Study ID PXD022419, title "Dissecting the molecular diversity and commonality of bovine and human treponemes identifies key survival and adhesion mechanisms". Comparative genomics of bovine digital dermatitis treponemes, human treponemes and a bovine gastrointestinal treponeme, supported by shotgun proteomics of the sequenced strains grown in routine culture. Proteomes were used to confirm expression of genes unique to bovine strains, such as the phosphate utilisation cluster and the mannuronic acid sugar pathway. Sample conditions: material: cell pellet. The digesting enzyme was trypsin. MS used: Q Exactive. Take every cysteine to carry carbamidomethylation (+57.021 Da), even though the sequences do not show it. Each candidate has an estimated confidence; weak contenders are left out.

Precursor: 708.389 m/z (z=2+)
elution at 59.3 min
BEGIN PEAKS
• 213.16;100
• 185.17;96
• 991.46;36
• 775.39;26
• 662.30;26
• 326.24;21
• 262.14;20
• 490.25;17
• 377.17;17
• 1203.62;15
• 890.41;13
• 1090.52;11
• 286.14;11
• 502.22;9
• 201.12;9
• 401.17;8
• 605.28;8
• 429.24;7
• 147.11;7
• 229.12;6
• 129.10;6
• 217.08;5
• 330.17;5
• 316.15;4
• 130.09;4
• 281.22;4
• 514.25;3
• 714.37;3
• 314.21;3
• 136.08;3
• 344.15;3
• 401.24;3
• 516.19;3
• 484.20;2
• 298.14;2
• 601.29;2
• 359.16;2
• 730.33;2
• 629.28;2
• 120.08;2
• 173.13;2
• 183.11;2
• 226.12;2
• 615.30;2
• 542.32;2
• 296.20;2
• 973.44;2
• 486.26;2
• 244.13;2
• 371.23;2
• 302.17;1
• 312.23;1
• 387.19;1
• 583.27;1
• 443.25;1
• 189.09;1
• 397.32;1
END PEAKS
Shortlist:
#1 IVLVTDIGDIDDK	secure
Mods: none; Formula: C62H106N14O23; Calculated mass: 1414.7555 Da; Explained intensity: 91%; Cleavages seen: 11 of 12; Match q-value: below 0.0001; Source protein: BMP family ABC transporter substrate-binding protein (FUT82_12460, A0AAE6M7N3); Precursor neutral mass: 1414.763 Da; Stretches of unproven order: I1-V2
Matched peaks: 147.11 y1, 262.14 y2, 377.17 y3, 490.25 y4, 605.28 y5, 662.30 y6, 775.39 y7, 890.41 y8, 991.46 y9, 1090.52 y10, 1203.62 y11, 213.16 b2, 326.24 b3, 129.10 y1-18, 130.09 y1-17, 244.13 y2-18, 359.16 y3-18, 973.44 y9-18, 185.17 a2, 173.13 internal-VT-28, 183.11 internal-VT-18, 189.09 internal-TD-28, 201.12 internal-VT, 217.08 internal-TD, 229.12 internal-DI, 286.14 internal-DIG, 296.20 internal-LVT-18, 298.14 internal-VTD-18, 312.23 internal-VLV, 314.21 internal-LVT, 316.15 internal-VTD, 330.17 internal-TDI, 344.15 internal-DID, 387.19 internal-TDIG, 401.17 internal-DIGD, 429.24 internal-LVTD